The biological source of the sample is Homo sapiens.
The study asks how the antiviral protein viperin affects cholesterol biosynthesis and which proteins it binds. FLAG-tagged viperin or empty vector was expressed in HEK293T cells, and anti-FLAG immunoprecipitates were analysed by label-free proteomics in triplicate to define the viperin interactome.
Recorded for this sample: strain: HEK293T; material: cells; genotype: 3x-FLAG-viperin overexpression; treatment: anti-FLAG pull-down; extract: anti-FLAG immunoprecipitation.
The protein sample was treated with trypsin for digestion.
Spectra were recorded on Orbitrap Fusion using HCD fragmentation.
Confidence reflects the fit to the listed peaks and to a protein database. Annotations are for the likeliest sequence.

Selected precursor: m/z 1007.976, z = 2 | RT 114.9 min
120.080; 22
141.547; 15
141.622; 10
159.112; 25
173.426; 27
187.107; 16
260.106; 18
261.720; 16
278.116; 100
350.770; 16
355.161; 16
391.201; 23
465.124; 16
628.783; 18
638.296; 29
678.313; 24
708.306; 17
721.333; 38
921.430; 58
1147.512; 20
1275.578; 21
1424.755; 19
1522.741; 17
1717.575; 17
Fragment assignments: 278.116 y2; 391.201 y3; 187.107 b2; 678.313 b6; 921.430 b8; 1147.512 b10; 1275.578 b11; 638.296 b11^2; 260.106 y2-18; 159.112 a2; 355.161 int. PEQ; 120.080 imm. F
Plausible peptides:
#1 SVSEQFKDPEQTTFIC[Carbamidomethyl]V - 0.90
Cleavages seen: 7 of 16 | Organism: Homo sapiens | Observed mass: 2013.937 Da | Residues the ladder does not order: S1-V2, S3-F6, K7-D8, P9-E10, T12-F14, C16-V17